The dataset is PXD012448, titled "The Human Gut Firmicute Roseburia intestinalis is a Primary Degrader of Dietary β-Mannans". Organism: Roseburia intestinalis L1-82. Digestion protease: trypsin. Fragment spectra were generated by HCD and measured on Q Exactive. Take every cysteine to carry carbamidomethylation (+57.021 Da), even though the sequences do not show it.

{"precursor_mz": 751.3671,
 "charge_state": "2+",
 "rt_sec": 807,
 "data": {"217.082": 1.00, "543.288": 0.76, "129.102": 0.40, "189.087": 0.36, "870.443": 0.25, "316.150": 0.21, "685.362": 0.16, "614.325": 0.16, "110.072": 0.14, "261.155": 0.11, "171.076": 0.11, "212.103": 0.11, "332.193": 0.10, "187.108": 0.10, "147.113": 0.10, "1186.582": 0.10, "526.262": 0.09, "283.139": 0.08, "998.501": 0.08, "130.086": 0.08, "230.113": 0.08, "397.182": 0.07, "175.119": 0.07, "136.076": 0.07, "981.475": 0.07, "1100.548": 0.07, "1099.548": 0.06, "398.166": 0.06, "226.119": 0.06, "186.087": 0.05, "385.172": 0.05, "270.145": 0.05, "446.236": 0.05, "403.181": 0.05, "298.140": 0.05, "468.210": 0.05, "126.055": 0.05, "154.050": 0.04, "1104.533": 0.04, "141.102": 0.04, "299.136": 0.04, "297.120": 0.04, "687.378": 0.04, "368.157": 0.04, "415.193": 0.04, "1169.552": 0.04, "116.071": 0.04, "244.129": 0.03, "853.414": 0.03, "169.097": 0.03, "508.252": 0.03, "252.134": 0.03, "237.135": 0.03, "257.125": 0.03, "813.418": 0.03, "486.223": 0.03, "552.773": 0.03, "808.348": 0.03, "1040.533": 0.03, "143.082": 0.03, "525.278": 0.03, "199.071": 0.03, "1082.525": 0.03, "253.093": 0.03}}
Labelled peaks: y1 +K = 147.113 | y2 +N = 261.155 | y3 +A = 332.193 | y4 +N = 446.236 | y5 +P = 543.288 | y6 +A = 614.325 | y7 +A = 685.362 | y8 +Q = 813.418 | y9 +G = 870.443 | y10 +Q = 998.501 | y11 +T = 1099.548 | y12 +S = 1186.582 | b2 +SE = 217.082 | b3 +V = 316.150 | b4 +S = 403.181 | y1-18 = 129.102 | y1-17 = 130.086 | y2-17 = 244.129 | y5-17 = 526.262 | y9-17 = 853.414 | y10-17 = 981.475 | y11-17 = 1082.525 | y12-17 = 1169.552 | b2-18 = 199.071 | b3-18 = 298.140 | b4-18 = 385.172 | b5-18 = 486.223 | a2 = 189.087 | int. AP-28 = 141.102 | int. AA = 143.082 | int. AP = 169.097 | int. QG = 186.087 | int. VS = 187.108 | int. PN = 212.103 | int. TQ = 230.113 | int. GQA = 257.125 | int. APN = 283.139 | int. PNAN = 397.182 | int. TQGQ = 415.193 | y11 isotope = 1100.548
Interpretation: SEVSTQGQAAPNANK
Reliability: 99%
PTMs: none
Calculated monoisotopic mass: 1500.7168 Da
Precursor mass error: +1.9 ppm
Intensity explained: 82%
Observed mass: 1500.720 Da
Cleavage: one end was not made by the enzyme